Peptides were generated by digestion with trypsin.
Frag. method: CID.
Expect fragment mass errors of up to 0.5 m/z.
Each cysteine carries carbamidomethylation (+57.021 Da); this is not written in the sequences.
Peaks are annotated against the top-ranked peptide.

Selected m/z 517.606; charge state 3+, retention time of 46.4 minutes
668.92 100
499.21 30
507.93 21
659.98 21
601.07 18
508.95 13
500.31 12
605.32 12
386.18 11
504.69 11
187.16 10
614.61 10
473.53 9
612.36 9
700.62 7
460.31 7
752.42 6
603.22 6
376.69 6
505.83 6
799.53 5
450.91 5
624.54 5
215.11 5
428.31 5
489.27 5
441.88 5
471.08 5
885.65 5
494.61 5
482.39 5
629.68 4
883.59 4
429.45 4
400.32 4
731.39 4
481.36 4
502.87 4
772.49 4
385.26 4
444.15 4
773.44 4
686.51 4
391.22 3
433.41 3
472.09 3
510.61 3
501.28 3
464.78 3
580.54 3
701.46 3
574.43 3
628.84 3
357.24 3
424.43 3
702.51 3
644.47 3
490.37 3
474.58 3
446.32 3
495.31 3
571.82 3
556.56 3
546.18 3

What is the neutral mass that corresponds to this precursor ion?
Take the m/z, subtract 1.00728, multiply what remains by 3, and you get 1549.796 Da.

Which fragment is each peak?
a2 = 187.16 | b2 = 215.11 | y6^2 = 376.69 | y3 = 391.22 | b7^2 = 400.32 | y7^2 = 433.41 | b8^2 or y12-H2O^3 = 473.53 | y5 = 605.32 | y10^2 = 612.36 | y11-H2O^2 = 659.98 | y11^2 = 668.92 | b6 = 686.51 | y6 = 752.42 | b7 = 799.53

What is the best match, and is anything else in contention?
DVLSRDLFTLDEK
Certainty: 0.99